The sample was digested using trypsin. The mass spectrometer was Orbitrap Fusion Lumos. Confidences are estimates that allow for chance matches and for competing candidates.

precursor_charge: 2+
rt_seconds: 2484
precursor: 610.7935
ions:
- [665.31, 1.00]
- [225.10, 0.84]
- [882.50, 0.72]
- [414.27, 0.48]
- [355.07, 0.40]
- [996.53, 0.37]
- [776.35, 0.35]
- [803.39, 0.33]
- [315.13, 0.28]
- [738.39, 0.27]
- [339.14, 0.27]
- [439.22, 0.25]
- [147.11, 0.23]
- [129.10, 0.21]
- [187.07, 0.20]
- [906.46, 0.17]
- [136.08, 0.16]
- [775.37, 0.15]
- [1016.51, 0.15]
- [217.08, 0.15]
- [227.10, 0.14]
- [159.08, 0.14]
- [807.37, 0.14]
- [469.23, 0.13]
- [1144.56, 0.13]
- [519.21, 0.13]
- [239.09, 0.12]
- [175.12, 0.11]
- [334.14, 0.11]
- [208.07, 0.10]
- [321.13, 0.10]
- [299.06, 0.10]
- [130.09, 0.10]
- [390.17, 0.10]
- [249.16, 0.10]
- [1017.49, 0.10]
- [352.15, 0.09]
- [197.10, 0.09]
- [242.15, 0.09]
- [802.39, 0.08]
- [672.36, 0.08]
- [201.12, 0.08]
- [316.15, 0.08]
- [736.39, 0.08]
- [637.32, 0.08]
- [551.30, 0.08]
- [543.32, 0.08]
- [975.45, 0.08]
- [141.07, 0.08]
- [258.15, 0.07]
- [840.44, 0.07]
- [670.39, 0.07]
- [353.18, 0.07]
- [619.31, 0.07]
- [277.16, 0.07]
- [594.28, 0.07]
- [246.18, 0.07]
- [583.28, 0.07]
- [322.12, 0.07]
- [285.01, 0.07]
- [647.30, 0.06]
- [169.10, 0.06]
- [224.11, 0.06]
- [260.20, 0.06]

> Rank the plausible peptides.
{"GEQLQPEYEK": 0.99}

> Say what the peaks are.
129.10 → y1-18
130.09 → y1-17
136.08 → Imm-Y
147.11 → y1
159.08 → a2
187.07 → b2
258.15 → y2-18
315.13 → b3
390.17 → int. PEY
439.22 → y3
519.21 → int. PEYE
647.30 → y5-18
665.31 → y5
775.37 → y6-18
776.35 → y6-17
906.46 → y7
1016.51 → y8-18
1017.49 → y8-17
Likely also present: SHNPLEEPAVK/2 at m/z 610.82, with b2 225.10, y2 246.18, b3 339.14, y4 414.27, y5 543.32, y6 672.36, b7 807.37, y8 882.50, b9 975.45, y9 996.53